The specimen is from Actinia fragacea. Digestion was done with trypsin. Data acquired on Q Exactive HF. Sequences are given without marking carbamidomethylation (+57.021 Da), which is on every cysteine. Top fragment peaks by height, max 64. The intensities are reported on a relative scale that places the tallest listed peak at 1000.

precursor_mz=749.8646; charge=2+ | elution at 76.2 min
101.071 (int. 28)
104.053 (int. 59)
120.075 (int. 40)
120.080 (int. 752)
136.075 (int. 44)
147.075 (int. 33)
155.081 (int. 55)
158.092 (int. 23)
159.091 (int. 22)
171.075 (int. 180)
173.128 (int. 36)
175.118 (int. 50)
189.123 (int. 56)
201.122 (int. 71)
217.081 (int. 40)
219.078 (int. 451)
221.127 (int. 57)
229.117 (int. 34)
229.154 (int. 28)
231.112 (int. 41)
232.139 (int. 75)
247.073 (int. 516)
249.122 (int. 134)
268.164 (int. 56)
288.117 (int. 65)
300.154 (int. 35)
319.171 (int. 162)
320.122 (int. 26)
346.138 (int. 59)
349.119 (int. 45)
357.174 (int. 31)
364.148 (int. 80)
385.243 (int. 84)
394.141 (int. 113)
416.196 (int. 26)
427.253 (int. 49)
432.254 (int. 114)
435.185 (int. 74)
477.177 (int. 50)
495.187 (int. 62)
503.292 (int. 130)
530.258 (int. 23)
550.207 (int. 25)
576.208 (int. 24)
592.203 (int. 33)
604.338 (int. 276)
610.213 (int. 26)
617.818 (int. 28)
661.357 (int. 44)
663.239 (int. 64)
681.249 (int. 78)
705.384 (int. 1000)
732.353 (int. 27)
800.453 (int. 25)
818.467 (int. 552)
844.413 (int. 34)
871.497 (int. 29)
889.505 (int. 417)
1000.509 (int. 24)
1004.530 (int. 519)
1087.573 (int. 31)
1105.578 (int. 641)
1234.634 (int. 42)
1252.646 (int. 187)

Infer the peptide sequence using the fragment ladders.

Precursor m/z 749.8646, charge 2+, neutral mass 1497.715 Da.

y series, read from the C-terminus, beginning at water plus a proton (19.018):
y1 175.118: +156.100 = R
y2 232.139: +57.021 = G
y3 319.171: +87.032 = S
y4 432.254: +113.083 = L/I
y5 503.292: +71.038 = A
y6 604.338: +101.046 = T
y7 705.384: +101.046 = T
y8 818.467: +113.083 = L/I
y9 889.505: +71.038 = A
y10 1004.530: +115.025 = D
y11 1105.578: +101.048 = T
y12 1252.646: +147.068 = F
Intact peptide (MH+) less the final y ion: 246.08 = a gap (could be D + M, in either order)

b ladder from the N-terminus, baseline proton = 1.007:
b2 247.073: +246.066 = a gap (could be D + M, in either order)
b3 394.141: +147.068 = F
b4 495.187: +101.046 = T
b5 610.213: +115.026 = D
b6 681.249: +71.036 = A

Combined: [246.066 Da]FTDALTTALSGR. These steps give only the mass of each gap. I and L are not distinguished.

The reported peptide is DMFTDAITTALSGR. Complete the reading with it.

246.066: DM, 246.067 by calculation
Whole peptide: calculated 1497.713 Da, measured 1497.715.

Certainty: very high, 99%
Ion assignments: 175.118 -> y1; 232.139 -> y2; 319.171 -> y3; 432.254 -> y4; 503.292 -> y5; 604.338 -> y6; 705.384 -> y7; 818.467 -> y8; 889.505 -> y9; 1004.530 -> y10; 1105.578 -> y11; 1252.646 -> y12; 247.073 -> b2; 394.141 -> b3; 495.187 -> b4; 610.213 -> b5; 681.249 -> b6; 158.092 -> y1-NH3; 800.453 -> y8-H2O; 871.497 -> y9-H2O; 1087.573 -> y11-H2O; 1234.634 -> y12-H2O; 617.818 -> y12-H2O^2; 477.177 -> b4-H2O; 592.203 -> b5-H2O; 663.239 -> b6-H2O; 219.078 -> a2; 173.128 -> internal LS-CO; 201.122 -> internal LS; 217.081 -> internal TD; 221.127 -> internal FT-CO; 231.112 -> internal FT-H2O; 249.122 -> internal FT; 288.117 -> internal TDA; 300.154 -> internal DAI; 346.138 -> internal FTD-H2O; 364.148 -> internal FTD; 435.185 -> internal FTDA; 104.053 -> Imm-M; 120.080 -> Imm-F